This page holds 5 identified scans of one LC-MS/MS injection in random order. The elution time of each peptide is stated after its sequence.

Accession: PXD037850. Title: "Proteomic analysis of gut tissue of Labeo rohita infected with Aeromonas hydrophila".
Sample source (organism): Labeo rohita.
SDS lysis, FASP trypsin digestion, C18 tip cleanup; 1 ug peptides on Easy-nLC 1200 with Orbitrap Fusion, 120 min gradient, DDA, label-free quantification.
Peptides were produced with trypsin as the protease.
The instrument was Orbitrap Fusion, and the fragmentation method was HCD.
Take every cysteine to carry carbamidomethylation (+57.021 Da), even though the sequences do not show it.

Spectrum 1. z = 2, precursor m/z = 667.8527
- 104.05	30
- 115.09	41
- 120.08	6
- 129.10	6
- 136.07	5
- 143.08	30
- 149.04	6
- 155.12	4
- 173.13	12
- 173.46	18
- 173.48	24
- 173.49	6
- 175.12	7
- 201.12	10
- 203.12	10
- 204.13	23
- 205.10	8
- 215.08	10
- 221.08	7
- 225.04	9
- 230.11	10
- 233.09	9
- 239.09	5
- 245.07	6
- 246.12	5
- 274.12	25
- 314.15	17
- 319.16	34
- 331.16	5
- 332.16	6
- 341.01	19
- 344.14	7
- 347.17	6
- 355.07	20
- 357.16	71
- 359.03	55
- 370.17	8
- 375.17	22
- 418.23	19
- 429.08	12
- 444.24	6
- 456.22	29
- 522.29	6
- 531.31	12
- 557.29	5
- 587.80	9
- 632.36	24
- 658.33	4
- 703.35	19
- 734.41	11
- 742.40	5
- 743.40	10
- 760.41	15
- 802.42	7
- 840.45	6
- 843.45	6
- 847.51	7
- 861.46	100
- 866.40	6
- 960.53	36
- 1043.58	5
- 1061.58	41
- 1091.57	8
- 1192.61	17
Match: [Carbamyl]-VMTVTQTLVDGK
Est. probability: 85%
Interpreted peaks: y_2 = 204.13; y_3 = 319.16; y_4 = 418.23; y_5 = 531.31; y_6 = 632.36; y_7 = 760.41; y_8 = 861.46; y_9 = 960.53; y_10 = 1061.58; y_11 = 1192.61; b_1 = 143.08; b_2 = 274.12; b_3 = 375.17; y_1-H2O = 129.10; y_7-H2O = 742.40; y_8-H2O = 843.45; y_10-H2O(2+) = 522.29; y_11-H2O(2+) = 587.80; b_3-H2O = 357.16; b_4-H2O = 456.22; a_1 = 115.09; a_2 = 246.12; a_3 = 347.17; TV-CO internal = 173.13; TV internal = 201.12; MT-CO internal = 205.10; MT-H2O internal = 215.08; TQ internal = 230.11; MT internal = 233.09; MTV-H2O internal = 314.15; TQT internal = 331.16; MTV internal = 332.16; TQTL internal = 444.24; imm. M = 104.05
RT (min): 94.3

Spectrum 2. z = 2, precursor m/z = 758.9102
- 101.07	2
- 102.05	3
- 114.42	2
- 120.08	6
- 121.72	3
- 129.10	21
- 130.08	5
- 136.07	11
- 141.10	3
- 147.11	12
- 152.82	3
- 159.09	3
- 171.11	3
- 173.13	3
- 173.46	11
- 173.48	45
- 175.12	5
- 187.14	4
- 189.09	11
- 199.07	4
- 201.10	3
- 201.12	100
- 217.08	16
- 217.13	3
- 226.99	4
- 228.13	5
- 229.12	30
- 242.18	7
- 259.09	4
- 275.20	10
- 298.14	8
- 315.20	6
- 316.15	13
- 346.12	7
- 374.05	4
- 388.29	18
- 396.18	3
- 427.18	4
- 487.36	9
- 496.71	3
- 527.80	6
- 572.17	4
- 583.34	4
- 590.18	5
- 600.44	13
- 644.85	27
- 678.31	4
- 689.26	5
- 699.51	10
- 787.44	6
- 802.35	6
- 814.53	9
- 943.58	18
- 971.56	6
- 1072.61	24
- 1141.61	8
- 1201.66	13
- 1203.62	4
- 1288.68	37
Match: DISEEEDVLVLKK
Est. probability: 99%
Interpreted peaks: y_1 = 147.11; y_2 = 275.20; y_3 = 388.29; y_4 = 487.36; y_5 = 600.44; y_6 = 699.51; y_7 = 814.53; y_8 = 943.58; y_9 = 1072.61; y_10 = 1201.66; y_11 = 1288.68; y_11(2+) = 644.85; b_2 = 229.12; b_3 = 316.15; y_1-H2O = 129.10; y_1-NH3 = 130.08; y_9-H2O(2+) = 527.80; b_3-H2O = 298.14; b_4-H2O = 427.18; a_2 = 201.12; SE-CO internal = 189.09; SE-H2O internal = 199.07; SE internal = 217.08; LK internal = 242.18; EE internal = 259.09; SEE internal = 346.12; imm. E = 102.05
RT (min): 62.6

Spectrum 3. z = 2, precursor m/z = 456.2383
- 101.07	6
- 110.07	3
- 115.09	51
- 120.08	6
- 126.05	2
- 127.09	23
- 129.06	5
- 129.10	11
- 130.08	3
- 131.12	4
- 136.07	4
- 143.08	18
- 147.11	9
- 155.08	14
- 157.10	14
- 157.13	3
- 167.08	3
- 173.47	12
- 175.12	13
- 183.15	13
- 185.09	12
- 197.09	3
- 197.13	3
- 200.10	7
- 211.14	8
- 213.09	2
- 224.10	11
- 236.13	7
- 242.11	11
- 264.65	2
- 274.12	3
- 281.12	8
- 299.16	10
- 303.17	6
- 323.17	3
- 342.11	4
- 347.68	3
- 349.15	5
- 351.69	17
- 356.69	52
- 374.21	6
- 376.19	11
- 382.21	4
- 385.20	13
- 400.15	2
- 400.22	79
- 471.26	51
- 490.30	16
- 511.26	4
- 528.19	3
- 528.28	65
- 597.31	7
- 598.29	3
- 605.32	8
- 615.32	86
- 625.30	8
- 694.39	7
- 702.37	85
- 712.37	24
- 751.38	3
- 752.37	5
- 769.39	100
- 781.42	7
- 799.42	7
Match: [Carbamyl]-VGPSGPAGAR
Est. probability: 85%
Interpreted peaks: y_1 = 175.12; y_3 = 303.17; y_4 = 374.21; y_5 = 471.26; y_5(2+) = 236.13; y_6 = 528.28; y_6(2+) = 264.65; y_7 = 615.32; y_8 = 712.37; y_8(2+) = 356.69; y_9 = 769.39; y_9(2+) = 385.20; b_1 = 143.08; b_2 = 200.10; y_6-NH3 = 511.26; y_7-H2O = 597.31; y_7-NH3 = 598.29; y_7-H2O(2+) = 299.16; y_8-H2O(2+) = 347.68; y_9-H2O = 751.38; y_9-NH3 = 752.37; y_9-H2O(2+) = 376.19; a_1 = 115.09; AG-CO internal = 101.07; GP-CO internal = 127.09; AG internal = 129.06; GP internal = 155.08; PS-CO internal = 157.10; PS-H2O internal = 167.08; PS internal = 185.09; GPS-H2O internal = 224.10; GPS internal = 242.11
RT (min): 38.7

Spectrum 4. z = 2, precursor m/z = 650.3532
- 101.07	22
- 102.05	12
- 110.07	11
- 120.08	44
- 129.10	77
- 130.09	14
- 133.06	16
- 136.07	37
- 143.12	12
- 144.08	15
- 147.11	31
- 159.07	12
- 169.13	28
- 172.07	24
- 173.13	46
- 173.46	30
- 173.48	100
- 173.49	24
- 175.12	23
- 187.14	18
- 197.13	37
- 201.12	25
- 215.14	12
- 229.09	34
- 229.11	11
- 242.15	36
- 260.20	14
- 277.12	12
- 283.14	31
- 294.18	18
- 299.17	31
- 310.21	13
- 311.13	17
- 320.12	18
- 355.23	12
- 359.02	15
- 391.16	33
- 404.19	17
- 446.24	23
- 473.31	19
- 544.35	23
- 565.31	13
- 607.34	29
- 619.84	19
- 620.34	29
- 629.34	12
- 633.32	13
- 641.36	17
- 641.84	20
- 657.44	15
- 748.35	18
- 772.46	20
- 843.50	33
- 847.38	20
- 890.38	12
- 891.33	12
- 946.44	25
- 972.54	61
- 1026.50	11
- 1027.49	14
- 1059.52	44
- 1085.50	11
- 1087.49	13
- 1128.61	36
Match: [Carbamyl]-QGVEADIAGLRK
Est. probability: 85%
Interpreted peaks: y_1 = 147.11; y_4 = 473.31; y_5 = 544.35; y_6 = 657.44; y_7 = 772.46; y_8 = 843.50; y_9 = 972.54; b_1 = 172.07; b_2 = 229.09; y_1-H2O = 129.10; y_1-NH3 = 130.09; b_3-NH3 = 311.13; a_1 = 144.08; prec-NH3(2+) = 641.84; IAG internal = 242.15; IAGL internal = 355.23; imm. Q = 101.07; imm. E = 102.05
RT (min): 59.5

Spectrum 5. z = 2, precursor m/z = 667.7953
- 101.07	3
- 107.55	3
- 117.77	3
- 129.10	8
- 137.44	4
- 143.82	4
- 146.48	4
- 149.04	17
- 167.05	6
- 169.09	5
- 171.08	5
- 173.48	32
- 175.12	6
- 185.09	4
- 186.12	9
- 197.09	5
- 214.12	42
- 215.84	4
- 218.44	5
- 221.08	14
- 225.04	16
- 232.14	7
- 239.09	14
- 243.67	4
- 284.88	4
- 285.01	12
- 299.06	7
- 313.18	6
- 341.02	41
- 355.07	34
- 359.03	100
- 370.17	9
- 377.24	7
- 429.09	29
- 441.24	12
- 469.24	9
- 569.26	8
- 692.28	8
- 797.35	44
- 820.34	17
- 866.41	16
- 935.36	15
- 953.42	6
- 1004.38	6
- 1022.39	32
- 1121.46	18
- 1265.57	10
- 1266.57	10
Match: VNVSDGASEEN[Deamidated]GR
Est. probability: 90%
Interpreted peaks: y_1 = 175.12; y_2 = 232.14; y_6 = 692.28; y_8 = 820.34; y_9 = 935.36; y_10 = 1022.39; y_11 = 1121.46; b_2 = 214.12; b_3 = 313.18; y_10-H2O = 1004.38; b_2-NH3 = 197.09; a_2 = 186.12
RT (min): 29.3